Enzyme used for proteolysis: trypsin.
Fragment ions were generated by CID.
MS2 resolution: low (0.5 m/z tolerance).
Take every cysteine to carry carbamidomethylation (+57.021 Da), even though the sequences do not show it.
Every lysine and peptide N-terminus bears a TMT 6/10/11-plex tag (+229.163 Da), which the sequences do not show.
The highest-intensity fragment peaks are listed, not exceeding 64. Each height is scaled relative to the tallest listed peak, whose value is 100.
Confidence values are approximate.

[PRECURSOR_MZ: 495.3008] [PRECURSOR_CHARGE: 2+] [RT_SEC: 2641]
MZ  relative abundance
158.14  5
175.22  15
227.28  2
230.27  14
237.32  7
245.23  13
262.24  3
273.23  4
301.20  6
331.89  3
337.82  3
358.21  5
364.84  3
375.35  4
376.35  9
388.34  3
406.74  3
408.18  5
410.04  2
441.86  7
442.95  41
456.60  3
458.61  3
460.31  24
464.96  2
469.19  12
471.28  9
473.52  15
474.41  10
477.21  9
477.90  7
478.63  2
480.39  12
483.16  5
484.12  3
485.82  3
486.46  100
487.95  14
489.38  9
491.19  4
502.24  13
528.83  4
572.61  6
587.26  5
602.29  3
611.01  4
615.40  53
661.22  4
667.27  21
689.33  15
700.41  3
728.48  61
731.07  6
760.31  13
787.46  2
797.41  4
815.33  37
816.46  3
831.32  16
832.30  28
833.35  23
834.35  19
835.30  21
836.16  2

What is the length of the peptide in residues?
7 residues in total.

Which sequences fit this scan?
ASNLLSR [0.99]

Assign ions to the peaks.
* 486.46 = precursor-H2O(2+)
* 728.48 = b5
* 615.40 = b4
* 815.33 = b6
* 175.22 = y1
* 689.33 = y6
* 502.24 = b3
* 471.28 = y4-NH3
* 301.20 = b1
* 158.14 = y1-NH3
* 358.21 = y3-NH3
* 273.23 = a1
* 375.35 = y3
* 797.41 = b6-H2O
* 388.34 = b2
* 602.29 = y5
* 816.46 = b6 iso1
* 262.24 = y2
* 787.46 = a6